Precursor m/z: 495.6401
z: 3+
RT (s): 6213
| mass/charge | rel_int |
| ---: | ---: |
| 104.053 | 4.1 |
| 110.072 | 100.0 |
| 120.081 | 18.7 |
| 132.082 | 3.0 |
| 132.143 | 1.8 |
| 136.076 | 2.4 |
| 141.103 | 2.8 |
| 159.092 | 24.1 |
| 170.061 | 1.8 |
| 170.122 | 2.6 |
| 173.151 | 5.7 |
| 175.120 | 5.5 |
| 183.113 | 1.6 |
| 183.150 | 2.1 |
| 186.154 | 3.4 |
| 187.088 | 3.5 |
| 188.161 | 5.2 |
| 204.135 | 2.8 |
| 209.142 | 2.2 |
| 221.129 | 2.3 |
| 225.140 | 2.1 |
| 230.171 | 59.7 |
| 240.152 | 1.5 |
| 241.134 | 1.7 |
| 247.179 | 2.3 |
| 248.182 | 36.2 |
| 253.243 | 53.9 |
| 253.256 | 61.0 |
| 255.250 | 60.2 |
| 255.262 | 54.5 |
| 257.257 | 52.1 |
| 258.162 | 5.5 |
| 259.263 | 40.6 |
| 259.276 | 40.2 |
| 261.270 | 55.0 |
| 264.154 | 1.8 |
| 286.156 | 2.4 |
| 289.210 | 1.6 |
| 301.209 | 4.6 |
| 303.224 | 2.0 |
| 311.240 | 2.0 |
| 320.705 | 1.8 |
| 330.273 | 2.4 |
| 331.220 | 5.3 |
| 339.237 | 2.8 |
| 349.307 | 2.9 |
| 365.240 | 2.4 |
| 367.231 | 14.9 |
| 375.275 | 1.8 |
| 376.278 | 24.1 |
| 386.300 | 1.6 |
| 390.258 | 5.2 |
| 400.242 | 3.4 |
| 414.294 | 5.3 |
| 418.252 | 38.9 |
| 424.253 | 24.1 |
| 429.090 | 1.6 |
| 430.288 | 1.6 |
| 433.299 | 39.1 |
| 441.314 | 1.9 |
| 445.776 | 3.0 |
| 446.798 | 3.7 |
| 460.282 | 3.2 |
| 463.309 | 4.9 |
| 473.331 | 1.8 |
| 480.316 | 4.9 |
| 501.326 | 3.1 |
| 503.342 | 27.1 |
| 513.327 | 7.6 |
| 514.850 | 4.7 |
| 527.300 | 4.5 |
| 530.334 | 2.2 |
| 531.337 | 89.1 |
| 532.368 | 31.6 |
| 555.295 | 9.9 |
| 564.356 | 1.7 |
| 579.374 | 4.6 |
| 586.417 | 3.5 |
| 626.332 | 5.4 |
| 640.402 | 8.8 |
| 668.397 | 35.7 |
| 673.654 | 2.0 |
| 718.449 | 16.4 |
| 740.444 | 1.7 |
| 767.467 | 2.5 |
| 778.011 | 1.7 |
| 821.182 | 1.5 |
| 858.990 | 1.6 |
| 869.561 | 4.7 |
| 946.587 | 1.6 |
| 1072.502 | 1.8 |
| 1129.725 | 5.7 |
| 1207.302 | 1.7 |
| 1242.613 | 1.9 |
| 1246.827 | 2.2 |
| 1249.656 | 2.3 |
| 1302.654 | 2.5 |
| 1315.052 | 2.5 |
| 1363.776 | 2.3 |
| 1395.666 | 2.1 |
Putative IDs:
#1 [TMT6plex]-TSLHVWVGK[TMT6plex], 99%
Molecular formula: C64[13C]8H115N15[15N]2O16; Calculated mass: 1483.8917 Da; Explained intensity: 42%; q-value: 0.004; Source protein: Actin-modulator (MGAL_10B002664, A0A8B6D0L8); Protein positions: 313-321; Protein's organism: Mytilus galloprovincialis; Measured neutral mass: 1483.898 Da
Explained peaks:
| m/z | ion |
|---|---|
| 110.07 | immonium H |
| 531.34 | b3 |
| 230.17 | whole tag |
| 433.30 | y2 |
| 418.25 | b2 |
| 668.40 | b4 |
| 532.37 | y3 |
| 503.34 | a3 |
| 159.09 | immonium W |
| 376.28 | y1 |
| 718.45 | y4 |
| 640.40 | a4 |
| 513.33 | b3-18 |
| 331.22 | b1 |
| 390.26 | a2 |
| 400.24 | b2-18 |
| 767.47 | b5 |
| 303.22 | a1 |

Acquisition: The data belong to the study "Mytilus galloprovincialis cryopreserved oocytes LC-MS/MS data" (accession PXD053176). Sample organism: Mytilus galloprovincialis. Recorded for this sample: material: oocytes; multiplexed conditions: seawater control, DMSO 1.5 M, ethylene glycol 1.5 M, each cryoprotectant with flash freezing or monitored slow freezing; fraction: 8. The peptides come from proteins digested with trypsin. Source instrument: LTQ Orbitrap Elite.